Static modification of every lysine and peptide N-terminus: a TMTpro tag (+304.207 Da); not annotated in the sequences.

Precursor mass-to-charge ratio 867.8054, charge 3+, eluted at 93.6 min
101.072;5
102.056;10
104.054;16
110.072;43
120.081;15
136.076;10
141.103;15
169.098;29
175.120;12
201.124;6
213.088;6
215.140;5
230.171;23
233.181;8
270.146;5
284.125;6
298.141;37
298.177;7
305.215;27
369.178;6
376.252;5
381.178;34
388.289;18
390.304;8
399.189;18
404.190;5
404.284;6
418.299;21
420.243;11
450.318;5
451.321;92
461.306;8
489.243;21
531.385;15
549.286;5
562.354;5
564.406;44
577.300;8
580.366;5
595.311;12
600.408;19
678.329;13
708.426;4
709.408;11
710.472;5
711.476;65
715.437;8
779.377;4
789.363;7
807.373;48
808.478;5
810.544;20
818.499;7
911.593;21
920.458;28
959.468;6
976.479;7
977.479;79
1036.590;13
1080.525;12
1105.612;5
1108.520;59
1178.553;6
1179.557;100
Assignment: DEEELGMAPAETLTVFLK
How sure: 99%
Competing matches: none found
PTMs: only the fixed ones
Explained intensity: 67%
Backbone bonds with an ion: 13 of 17
From protein: Nucleotide sugar transporter SLC35D1 (Slc35d1, A2AKQ0)
Residues: 25-42
Taxon: Mus musculus
Neutral mass: 2600.394 Da
Identified fragments: 1179.56 b(8) | 451.32 y(1) | 977.48 b(6) | 711.48 y(3) | 1108.52 b(7) | 807.37 b(4) | 564.41 y(2) | 298.14 PAE internal | 169.10 AP internal | 920.46 b(5) | 305.22 intact tag | 911.59 y(5) | 810.54 y(4) | 399.19 PAET internal | 104.05 imm. M | 120.08 imm. F | 141.10 AP-CO internal | 678.33 b(3) | 1080.53 a(7) | 420.24 b(1) | 102.06 imm. E | 789.36 b(4)-H2O | 959.47 b(6)-H2O | 201.12 TV internal | 369.18 APAE internal | 549.29 b(2) | 215.14 TL internal | 779.38 a(4)

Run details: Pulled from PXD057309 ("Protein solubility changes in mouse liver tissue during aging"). The sample material stems from Mus musculus. Conditions of this sample: run type: fraction series; material: liver; fraction: 40. The proteins had been digested by trypsin. Fragmentation was carried out by HCD, with Orbitrap Exploris 480 as the instrument.